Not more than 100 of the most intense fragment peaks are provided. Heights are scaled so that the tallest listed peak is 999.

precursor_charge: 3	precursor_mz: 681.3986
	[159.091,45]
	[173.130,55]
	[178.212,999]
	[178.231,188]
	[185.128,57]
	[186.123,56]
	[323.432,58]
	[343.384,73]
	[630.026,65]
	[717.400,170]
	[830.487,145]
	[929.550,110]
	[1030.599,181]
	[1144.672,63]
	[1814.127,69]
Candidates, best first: {"LAVNVMGTLLTVLTQAK(gg)R": "highly likely"}
PTMs: a diglycine remnant of ubiquitin on K17
Elemental formula: C89H160N26O26S
Theoretical neutral mass: 2041.1718 Da
Matched intensity: 28%
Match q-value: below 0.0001
Taxon: Homo sapiens
Marked peaks:
- b2, 185.128
- y5, 717.400
- y6, 830.487
- y7, 929.550
- y8, 1030.599

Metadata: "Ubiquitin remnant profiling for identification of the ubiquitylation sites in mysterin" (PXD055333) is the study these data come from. Sample organism: Homo sapiens. The sample: strain: HEK293T; material: cells; genotype: mysterin RING finger mutant (H4014N) overexpression; extract: K-ε-GG ubiquitin remnant peptide enrichment. Proteins were proteolysed with trypsin. Instrument: Orbitrap Fusion Lumos, HCD.